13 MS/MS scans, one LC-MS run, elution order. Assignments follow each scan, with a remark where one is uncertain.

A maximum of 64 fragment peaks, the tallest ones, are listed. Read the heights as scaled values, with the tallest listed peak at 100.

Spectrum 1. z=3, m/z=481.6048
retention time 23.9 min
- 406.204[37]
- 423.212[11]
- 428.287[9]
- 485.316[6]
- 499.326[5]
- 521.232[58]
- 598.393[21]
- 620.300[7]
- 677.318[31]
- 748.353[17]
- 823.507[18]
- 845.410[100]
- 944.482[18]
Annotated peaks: 406.204: y4; 521.232: y5 +D; 620.300: y6 +V; 677.318: y7 +G; 748.353: y8 +A; 845.410: y9 +P; 423.212: y9++; 944.482: y10 +V; 499.326: b4; 598.393: b5 +V; 823.507: b8 +PAG; 428.287: int(SLKV)
Potential peptides:
- [Carbamidomethyl]-ISLKVPAGVDSGSR (0.45)
- ISLK[Carbamidomethyl]VPAGVDSGSR (0.25)

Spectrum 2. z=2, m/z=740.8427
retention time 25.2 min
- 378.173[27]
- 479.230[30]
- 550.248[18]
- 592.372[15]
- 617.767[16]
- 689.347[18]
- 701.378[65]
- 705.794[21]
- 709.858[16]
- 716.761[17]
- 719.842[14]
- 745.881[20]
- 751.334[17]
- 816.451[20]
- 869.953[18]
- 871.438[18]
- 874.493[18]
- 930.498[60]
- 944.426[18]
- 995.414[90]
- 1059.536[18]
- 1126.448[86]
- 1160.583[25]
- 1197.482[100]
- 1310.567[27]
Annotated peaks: 479.230: y4; 751.334: y7 +SNA; 995.414: y9 +DE; 1126.448: y10 +M; 1197.482: y11 +A; 1310.567: y12 +L
Potential peptides:
- GILAMDESNATC[Propionamide]GK (0.40)

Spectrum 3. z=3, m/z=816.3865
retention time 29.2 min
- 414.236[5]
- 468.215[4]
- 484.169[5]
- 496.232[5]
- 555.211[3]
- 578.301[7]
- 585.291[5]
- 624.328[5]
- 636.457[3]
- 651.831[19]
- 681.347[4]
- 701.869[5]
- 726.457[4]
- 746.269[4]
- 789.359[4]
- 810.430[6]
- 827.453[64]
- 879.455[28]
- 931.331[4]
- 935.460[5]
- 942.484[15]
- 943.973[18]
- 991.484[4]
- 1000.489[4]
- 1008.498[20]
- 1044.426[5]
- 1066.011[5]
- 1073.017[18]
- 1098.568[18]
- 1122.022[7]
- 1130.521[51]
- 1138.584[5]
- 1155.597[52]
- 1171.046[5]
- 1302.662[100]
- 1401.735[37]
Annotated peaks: 827.453: y7; 414.236: y7++; 942.484: y8 +D; 1098.568: y10 +GV; 1155.597: y11 +G; 578.301: y11++; 1302.662: y12 +F; 651.831: y12++; 1401.735: y13 +V; 879.455: y17++; 943.973: y18++ +E; 1008.498: y19++ +E; 1073.017: y20++ +E; 1130.521: y21++ +D; 931.331: b9; 1044.426: b10 +L; 810.430: y7-NH3; 1138.584: y11-NH3; 935.460: y18-NH3++; 1122.022: y21-NH3++; 496.232: int(PNHF); 624.328: int(PNHFK); 681.347: int(PNHFKG)
Potential peptides:
- NADEEEGGELVFGGVDPNHFKGK at M+2 (0.99)
Modifications: none | Bond coverage: 12 of 22 | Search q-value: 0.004

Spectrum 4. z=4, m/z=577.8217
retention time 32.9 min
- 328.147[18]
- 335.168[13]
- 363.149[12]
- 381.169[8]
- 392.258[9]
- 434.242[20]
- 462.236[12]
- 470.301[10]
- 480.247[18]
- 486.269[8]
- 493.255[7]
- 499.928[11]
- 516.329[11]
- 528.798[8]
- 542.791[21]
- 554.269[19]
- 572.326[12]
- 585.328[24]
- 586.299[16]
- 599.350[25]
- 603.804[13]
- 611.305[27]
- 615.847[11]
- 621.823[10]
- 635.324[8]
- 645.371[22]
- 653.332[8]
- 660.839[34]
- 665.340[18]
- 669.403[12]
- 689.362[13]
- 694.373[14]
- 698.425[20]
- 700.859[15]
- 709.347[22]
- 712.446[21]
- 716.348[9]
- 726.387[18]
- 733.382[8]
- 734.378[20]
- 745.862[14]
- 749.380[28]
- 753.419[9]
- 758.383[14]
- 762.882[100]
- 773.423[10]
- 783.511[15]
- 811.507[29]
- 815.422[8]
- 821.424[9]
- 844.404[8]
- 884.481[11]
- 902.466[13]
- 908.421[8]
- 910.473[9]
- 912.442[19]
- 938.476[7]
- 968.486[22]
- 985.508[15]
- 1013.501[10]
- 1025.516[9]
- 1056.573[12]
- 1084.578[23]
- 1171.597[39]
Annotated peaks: 669.403: y5; 1056.573: y9; 528.798: y9++; 1171.597: y10 +N[Deamidated]; 586.299: y10++; 621.823: y11++ +A; 665.340: y12++ +S; 700.859: y13++ +A; 749.380: y14++ +P; 499.928: y14+++; 599.350: b5; 712.446: b6 +L; 811.507: b7 +V; 783.511: a7; 486.269: int(LDTR)
Potential peptides:
- LLDTRLVPASAN[Deamidated]GDSKVFYLK (0.90)
Modifications: deamidation on N12 | Bond coverage: 9 of 20 | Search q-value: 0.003

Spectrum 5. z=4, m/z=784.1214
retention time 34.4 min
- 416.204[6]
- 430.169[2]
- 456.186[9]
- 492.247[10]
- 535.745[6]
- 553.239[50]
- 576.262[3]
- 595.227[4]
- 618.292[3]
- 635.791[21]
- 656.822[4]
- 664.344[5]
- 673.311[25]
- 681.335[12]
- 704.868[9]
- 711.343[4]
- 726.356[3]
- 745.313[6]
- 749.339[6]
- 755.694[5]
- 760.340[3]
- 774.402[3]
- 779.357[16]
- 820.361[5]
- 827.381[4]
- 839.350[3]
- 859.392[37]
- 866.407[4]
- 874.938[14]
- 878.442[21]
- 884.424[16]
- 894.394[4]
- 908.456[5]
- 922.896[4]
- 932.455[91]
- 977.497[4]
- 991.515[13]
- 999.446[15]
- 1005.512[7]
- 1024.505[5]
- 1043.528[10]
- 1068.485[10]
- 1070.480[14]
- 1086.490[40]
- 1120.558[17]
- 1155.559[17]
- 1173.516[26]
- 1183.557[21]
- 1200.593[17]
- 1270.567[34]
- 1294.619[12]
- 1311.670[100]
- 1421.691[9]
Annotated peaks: 492.247: y4; 726.356: y6 +PH; 884.424: y8 +TG; 999.446: y9 +D; 1086.490: y10 +S; 1173.516: y11 +S; 1270.567: y12 +P; 635.791: y12++; 673.311: b6; 859.392: b7 +W; 1070.480: b9 +PN; 535.745: b9++; 1183.557: b10 +I; 1311.670: b11 +K; 704.868: b12++ +P; 874.938: b15++ +PGW; 932.455: b16++ +D; 1024.505: b18++ +PS; 866.407: y8-H2O; 1068.485: y10-H2O; 1294.619: b11-NH3; 456.186: int(GDWP); 553.239: int(PPGWD)
Potential peptides:
- LGC[Carbamidomethyl]R[Methyl]GDWPNIKPPGWDPSSDTGPHPQFT (0.65)
- LGC[Carbamidomethyl]RGD[Methyl]WPNIKPPGWDPSSDTGPHPQFT (0.20)

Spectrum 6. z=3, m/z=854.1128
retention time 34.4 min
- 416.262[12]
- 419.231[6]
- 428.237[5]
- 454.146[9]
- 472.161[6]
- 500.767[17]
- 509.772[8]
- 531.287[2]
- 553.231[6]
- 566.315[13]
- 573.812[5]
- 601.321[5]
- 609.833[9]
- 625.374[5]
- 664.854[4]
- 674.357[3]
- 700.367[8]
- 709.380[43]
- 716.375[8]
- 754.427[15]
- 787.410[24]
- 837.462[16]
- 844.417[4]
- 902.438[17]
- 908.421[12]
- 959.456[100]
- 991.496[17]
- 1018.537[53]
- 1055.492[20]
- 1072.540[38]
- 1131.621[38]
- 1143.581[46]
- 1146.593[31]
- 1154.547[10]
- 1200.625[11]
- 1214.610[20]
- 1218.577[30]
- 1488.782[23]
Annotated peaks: 416.262: y4; 531.287: y5 +D; 716.375: y7 +NA; 787.410: y8 +A; 902.438: y9 +D; 959.456: y10 +G; 1072.540: y11 +L; 1143.581: y12 +A; 1214.610: y13 +A; 625.374: b5; 754.427: b6 +E; 428.237: b7++ +T; 1018.537: b8 +Y; 509.772: b8++; 1131.621: b9 +L; 566.315: b9++; 609.833: b10++ +S; 709.380: b12++ +QA; 1488.782: b13 +A; 844.417: y17-H2O++; 837.462: b7-H2O; 419.231: b7-H2O++; 500.767: b8-H2O++; 1200.625: b10-H2O; 601.321: b10-NH3++; 664.854: b11-H2O++; 700.367: b12-H2O++
Potential peptides:
- [Carbamidomethyl]-RVQLAETYLSQAALGDANADAIGR (0.60)
- RVQLAE[Carbamidomethyl]TYLSQAALGDANADAIGR (0.10)

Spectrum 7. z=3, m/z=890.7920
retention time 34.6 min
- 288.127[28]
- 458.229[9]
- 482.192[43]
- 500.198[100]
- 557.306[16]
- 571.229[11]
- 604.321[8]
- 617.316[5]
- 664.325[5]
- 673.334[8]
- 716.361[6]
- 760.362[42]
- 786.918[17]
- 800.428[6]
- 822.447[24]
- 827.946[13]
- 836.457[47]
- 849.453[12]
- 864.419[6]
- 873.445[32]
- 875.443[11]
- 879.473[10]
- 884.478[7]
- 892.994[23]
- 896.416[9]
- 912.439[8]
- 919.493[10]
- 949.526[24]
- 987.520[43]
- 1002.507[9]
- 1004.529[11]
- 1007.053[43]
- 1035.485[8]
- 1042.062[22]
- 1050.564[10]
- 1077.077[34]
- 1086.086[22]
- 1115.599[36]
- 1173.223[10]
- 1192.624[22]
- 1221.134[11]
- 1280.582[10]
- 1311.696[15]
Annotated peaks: 500.198: y5; 571.229: y6 +A; 604.321: b6; 987.520: b10; 1115.599: b11 +K; 1311.696: b13 +PV; 786.918: b15++ +FN; 836.457: b16++ +V; 892.994: b17++ +I; 949.526: b18++ +L; 1007.053: b19++ +D; 1050.564: b20++ +S; 1086.086: b21++ +A; 482.192: y5-H2O; 827.946: b16-NH3++; 884.478: b17-NH3++; 1042.062: b20-NH3++; 1077.077: b21-H2O++; 557.306: int(PVFNV)
Potential peptides:
- IGYGGRPQSAKPVFNVILDSAPDGPD (0.90)
Modifications: none | Bond coverage: 11 of 25 | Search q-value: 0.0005 | Termini: one end was not made by the enzyme

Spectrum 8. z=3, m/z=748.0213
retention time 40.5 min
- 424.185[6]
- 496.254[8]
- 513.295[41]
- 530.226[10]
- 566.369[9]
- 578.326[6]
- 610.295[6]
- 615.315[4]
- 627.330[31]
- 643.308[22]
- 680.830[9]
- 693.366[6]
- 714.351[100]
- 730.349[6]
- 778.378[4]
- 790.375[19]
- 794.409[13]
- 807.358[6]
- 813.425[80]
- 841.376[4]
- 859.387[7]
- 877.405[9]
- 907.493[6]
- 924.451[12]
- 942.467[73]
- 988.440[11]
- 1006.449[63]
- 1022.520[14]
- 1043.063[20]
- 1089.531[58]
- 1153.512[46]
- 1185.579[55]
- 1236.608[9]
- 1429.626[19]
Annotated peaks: 627.330: y6; 714.351: y7 +S; 813.425: y8 +V; 942.467: y9 +E; 1089.531: y10 +F; 1236.608: y11 +F; 530.226: b4; 643.308: b5 +I; 790.375: b6 +F; 877.405: b7 +S; 1006.449: b8 +E; 1153.512: b9 +F; 1429.626: b11 +FE; 496.254: y5-NH3; 610.295: y6-NH3; 924.451: y9-H2O; 859.387: b7-H2O; 988.440: b8-H2O; 615.315: a5; 424.185: int(EFF)
Potential peptides:
- NK[Carbamidomethyl]DDIFSEFFEVSNPSGPR (0.40)
- [Carbamidomethyl]-NKDDIFSEFFEVSNPSGPR (0.15)
- NKD[Carbamidomethyl]DIFSEFFEVSNPSGPR (0.10)
- NKDD[Carbamidomethyl]IFSEFFEVSNPSGPR (0.10)

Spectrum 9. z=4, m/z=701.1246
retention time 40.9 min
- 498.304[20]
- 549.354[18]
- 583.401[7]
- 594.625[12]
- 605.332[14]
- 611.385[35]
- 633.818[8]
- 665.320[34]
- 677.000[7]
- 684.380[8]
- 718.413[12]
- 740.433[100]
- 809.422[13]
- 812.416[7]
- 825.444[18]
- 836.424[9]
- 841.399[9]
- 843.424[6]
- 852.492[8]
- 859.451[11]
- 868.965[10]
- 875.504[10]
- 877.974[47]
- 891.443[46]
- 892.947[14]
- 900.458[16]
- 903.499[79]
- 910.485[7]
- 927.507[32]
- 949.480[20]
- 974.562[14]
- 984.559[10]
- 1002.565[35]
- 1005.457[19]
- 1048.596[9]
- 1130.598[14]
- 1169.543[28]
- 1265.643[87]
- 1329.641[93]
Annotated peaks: 549.354: y4; 809.422: y6 +EM; 1329.641: y10; 665.320: y10++; 949.480: y15++; 498.304: b4; 611.385: b5 +L; 740.433: b6 +E; 903.499: b7 +Y; 1002.565: b8 +V; 1130.598: b9 +Q; 1265.643: y10-CH4SO; 891.443: y14-NH3++; 984.559: b8-H2O; 875.504: a7; 974.562: a8
Potential peptides:
- RDILLEYVQNVKPEFM[Oxidation]EMFVKR at M+1 (0.50)
- RDILLEYVQNVKPEFMEM[Oxidation]FVKR at M+1 (0.40)

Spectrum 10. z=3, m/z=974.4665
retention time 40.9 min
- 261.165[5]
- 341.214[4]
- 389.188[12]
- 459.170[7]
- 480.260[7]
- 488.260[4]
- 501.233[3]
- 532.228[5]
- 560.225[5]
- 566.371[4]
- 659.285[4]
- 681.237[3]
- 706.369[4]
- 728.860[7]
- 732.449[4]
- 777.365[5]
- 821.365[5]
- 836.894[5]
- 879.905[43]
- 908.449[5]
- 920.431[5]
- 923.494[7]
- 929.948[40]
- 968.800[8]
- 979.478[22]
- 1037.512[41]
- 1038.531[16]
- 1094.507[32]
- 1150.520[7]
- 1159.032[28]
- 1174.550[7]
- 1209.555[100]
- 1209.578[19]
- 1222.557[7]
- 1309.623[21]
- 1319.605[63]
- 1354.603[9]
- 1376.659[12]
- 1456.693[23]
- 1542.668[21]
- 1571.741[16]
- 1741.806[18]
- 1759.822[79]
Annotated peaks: 923.494: y8; 1038.531: y9 +N[Deamidated]; 1309.623: y12 +VGD; 1456.693: y13 +F; 728.860: y13++; 1571.741: y14 +D; 836.894: y15++ +T; 1759.822: y16 +S; 929.948: y17++ +V; 979.478: y18++ +V; 1094.507: y20++ +DD; 1159.032: y21++ +E; 1209.555: y22++ +T; 1319.605: y24++ +GY; 341.214: b4; 777.365: y14-H2O++; 1741.806: y16-H2O; 1150.520: y21-NH3++; 968.800: parent-NH3+++
Potential peptides:
- GILGYTEDDVVSTDFVGDN[Deamidated]RSSIFDAK (0.95)
Modifications: deamidation on N19 | Bond coverage: 14 of 26 | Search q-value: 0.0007

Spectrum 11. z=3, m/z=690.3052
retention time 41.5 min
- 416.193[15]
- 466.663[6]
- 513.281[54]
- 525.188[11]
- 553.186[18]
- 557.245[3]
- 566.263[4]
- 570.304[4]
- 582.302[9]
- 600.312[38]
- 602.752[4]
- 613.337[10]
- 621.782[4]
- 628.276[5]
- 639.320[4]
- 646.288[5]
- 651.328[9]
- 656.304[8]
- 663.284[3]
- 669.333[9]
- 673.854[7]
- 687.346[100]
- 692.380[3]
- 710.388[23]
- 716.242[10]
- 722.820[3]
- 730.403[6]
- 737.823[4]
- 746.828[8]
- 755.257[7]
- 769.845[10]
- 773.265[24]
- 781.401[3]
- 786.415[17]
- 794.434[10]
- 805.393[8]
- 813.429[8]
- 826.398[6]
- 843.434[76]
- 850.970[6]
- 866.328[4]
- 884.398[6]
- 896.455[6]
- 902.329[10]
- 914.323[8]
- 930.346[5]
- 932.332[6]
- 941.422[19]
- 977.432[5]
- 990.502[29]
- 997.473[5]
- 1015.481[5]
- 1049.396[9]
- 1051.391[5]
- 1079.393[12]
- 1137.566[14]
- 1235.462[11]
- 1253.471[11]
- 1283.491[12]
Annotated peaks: 513.281: y5; 600.312: y6 +S; 687.346: y7 +S; 786.415: y8 +V; 843.434: y9 +G; 990.502: y10 +F; 1137.566: y11 +F; 553.186: b5; 716.242: b6 +Y; 932.332: b8 +SE; 1079.393: b9 +F; 1283.491: b11 +FG; 582.302: y6-H2O; 669.333: y7-H2O; 826.398: y9-NH3; 914.323: b8-H2O; 525.188: a5
Potential peptides:
- NADDIYSEFFGVSSPSGPR, carrying an aluminium ion in place of three protons (+23.958 Da) at an undetermined site (0.90)

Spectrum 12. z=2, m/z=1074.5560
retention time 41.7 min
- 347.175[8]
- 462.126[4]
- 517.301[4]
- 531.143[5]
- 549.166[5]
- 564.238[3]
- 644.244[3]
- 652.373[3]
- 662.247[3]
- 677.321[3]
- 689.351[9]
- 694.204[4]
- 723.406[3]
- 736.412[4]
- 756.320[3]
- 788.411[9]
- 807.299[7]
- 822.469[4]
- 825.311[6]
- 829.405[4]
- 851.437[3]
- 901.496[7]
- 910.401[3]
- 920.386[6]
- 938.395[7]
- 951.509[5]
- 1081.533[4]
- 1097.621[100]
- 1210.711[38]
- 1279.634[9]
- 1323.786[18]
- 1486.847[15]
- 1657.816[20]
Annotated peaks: no ion series assigned
Potential peptides: unknown

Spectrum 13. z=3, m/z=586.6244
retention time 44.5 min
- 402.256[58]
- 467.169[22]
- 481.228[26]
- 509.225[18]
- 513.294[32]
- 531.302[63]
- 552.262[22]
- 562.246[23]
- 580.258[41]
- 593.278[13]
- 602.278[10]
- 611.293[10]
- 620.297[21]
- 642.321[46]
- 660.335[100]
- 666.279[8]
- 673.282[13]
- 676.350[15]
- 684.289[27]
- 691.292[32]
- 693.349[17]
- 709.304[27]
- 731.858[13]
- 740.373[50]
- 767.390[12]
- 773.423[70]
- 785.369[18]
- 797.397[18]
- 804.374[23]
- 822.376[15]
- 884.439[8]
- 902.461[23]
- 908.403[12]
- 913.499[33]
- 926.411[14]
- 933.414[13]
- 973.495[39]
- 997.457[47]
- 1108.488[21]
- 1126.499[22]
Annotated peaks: 660.335: y5; 773.423: y6 +I; 902.461: y7 +E; 973.495: y8 +A; 1126.499: y9 +E[Cation:Al]; 620.297: y10++ +L; 785.369: b6; 642.321: y5-H2O; 884.439: y7-H2O; 1108.488: y9-H2O; 611.293: y10-H2O++
Potential peptides:
- YIELLEAEIEELNR + an aluminium ion in place of three protons (+23.958 Da) (site open) (0.40)

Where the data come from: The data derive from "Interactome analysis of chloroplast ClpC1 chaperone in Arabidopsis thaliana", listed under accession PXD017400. Source species: Arabidopsis thaliana. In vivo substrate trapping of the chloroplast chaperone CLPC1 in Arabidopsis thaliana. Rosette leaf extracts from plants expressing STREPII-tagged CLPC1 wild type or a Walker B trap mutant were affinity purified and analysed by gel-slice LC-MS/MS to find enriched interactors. The sample: material: rosette leaf, StrepTactin affinity eluate. Peptides were produced with trypsin as the protease. The experiment used Q Exactive as its mass spectrometer.